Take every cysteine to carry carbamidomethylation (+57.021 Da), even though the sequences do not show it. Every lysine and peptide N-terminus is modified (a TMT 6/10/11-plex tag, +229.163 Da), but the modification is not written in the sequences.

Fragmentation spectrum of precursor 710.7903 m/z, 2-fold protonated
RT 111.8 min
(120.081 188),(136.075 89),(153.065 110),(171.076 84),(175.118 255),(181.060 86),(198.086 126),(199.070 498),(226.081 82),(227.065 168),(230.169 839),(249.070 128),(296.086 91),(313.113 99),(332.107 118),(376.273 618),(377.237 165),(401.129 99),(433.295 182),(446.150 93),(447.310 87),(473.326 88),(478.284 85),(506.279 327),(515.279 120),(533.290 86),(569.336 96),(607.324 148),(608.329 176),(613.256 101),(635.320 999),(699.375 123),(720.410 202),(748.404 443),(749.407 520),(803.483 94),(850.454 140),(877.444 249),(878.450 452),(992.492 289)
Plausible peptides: {"FEELENT(+79.97)DD": "high"}
Modified residues: phosphorylation on T7
Molecular formula: C54[13C]4H87N11[15N]O27P
Calculated monoisotopic mass: 1419.5646 Da
Precursor error: +1.0 ppm
Intensity explained: 45%
Cleavages seen: 6 of 8
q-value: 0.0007
Observed mass: 1419.566 Da
Fragment annotation: 120.08: F immonium | 230.17: cleaved tag | 249.07: y2 | 332.11: y3-98 | 377.24: b1 | 446.15: y4-98 | 478.28: a2 | 506.28: b2 | 607.32: a3 | 635.32: b3 | 720.41: a4 | 748.40: b4 | 877.44: b5

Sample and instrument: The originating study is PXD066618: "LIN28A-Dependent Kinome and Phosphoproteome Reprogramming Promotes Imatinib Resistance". Sample from Homo sapiens. The study compares the proteome and phosphoproteome of the K562 chronic myeloid leukemia cell line with an imatinib-resistant derivative (ImR), cultured with or without imatinib, to find mediators of tyrosine kinase inhibitor resistance. Further TMT plexes compare ImR cells with LIN28A shRNA knockdown against scrambled control, and K562 cells overexpressing LIN28A against empty vector. Each run is a high-pH fraction of one multiplexed TMT-11plex pool, so conditions are mixed within each run. Experimental condition: material: cells; medium: IMDM with GlutaMAX and 10% fetal bovine serum; extract: pSer/pThr phosphopeptides (Ti4+-IMAC). The protease used was trypsin. Note that the data were acquired on Q Exactive Plus with HCD fragmentation.